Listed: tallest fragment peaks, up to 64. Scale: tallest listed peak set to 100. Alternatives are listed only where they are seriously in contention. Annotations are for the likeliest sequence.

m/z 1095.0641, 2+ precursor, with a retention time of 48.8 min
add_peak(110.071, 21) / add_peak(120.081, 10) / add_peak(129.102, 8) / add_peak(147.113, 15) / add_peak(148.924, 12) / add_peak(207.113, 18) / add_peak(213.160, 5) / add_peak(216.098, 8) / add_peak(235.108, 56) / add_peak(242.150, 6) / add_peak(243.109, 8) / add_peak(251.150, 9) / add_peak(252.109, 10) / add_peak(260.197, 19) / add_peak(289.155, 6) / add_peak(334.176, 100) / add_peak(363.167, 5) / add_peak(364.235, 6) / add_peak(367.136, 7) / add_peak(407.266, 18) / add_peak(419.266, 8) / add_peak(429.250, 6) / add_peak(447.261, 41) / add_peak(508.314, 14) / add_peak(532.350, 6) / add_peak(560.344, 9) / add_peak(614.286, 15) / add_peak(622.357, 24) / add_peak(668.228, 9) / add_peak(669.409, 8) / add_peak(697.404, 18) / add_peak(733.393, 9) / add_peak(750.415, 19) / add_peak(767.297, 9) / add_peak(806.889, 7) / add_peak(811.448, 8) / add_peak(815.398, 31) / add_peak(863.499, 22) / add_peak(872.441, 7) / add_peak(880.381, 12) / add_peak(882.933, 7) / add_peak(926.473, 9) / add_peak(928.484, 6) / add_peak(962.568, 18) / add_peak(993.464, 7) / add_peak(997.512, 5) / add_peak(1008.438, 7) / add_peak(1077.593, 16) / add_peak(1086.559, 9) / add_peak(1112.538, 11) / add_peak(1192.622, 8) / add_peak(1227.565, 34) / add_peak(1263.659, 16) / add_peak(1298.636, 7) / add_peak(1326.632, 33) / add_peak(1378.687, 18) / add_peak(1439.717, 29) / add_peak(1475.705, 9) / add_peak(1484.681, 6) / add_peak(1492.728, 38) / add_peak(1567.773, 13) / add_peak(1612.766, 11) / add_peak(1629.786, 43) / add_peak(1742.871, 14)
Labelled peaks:
immonium H 110.071
immonium F 120.081
y1-H2O 129.102
y1 147.113
a2 207.113
internal VL 213.160
internal NT 216.098
b2 235.108
internal LQ 242.150
internal QN 243.109
internal LH 251.150
internal HN 252.109
y2 260.197
b3 334.176
internal NTF 363.167
internal LLH 364.235
internal HND 367.136
y3 407.266
a4 419.266
b4-H2O 429.250
b4 447.261
y4 508.314
a5 532.350
b5 560.344
b11 2+ 614.286
y5 622.357
a6 669.409
b6 697.404
y6-NH3 733.393
y6 750.415
y14-NH3 2+ 806.889
b7 811.448
y14 2+ 815.398
y7 863.499
b16-H2O 2+ 882.933
b8 926.473
y16 2+ 928.484
y8 962.568
b9 997.512
y9 1077.593
parent-NH3 2+ 1086.559
b10 1112.538
y10 1192.622
b11 1227.565
y11 1263.659
a12 1298.636
b12 1326.632
y12 1378.687
b13 1439.717
y13-NH3 1475.705
y13 1492.728
b14 1567.773
y14-NH3 1612.766
y14 1629.786
y15 1742.871
Top candidate: SFVLLHNDADDVLQNTFLK
Certainty: confident
Mods: none | Molecular formula: C99H153N25O31 | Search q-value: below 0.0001 | From protein: RNA polymerase sigma factor (CTI18_07995, A0A2G8ICV1) | Position in protein: 40-58 | Taxon: Prevotella intermedia | Neutral mass: 2188.114 Da | Residues whose order the peaks leave open: S1-F2

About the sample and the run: The sample was sourced from Prevotella intermedia ATCC 25611 = DSM 20706. Sample conditions: strain: ATCC 25611. Enzyme used for proteolysis: trypsin. Instrument = Orbitrap Fusion Lumos.